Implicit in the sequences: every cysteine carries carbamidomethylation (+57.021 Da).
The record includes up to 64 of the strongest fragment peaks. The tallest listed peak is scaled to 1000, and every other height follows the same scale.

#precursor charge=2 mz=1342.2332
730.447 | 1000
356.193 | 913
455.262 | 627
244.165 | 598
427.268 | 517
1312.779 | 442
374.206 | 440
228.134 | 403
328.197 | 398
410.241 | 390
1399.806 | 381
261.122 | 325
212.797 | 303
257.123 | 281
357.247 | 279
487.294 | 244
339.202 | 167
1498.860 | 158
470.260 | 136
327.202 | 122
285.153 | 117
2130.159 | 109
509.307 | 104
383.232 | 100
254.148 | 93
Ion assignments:
244.165,y2
357.247,y3
730.447,y6
1312.779,y12
1399.806,y13
1498.860,y14
2130.159,y21
228.134,b3
285.153,b4
356.193,b5
455.262,b6
328.197,a5
427.268,a6
261.122,internal-PY
327.202,internal-VGAV
374.206,internal-LPY
470.260,internal-PTALS
Matches:
#1 GAVGAVVGTEDASAVSPTALSLPYILPK 90%
Mods: none
Error: +1.4 ppm
Backbone bonds with an ion: 11 of 27
Order not fixed by the main ion series: G1-V3, G8-A14, P17-L22, P23-I25, P27-K28

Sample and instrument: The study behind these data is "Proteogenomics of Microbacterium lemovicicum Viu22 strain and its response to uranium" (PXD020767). The sample is from Microbacterium sp. LEw-1055. The digest was prepared with trypsin. These spectra were measured on Q Exactive HF.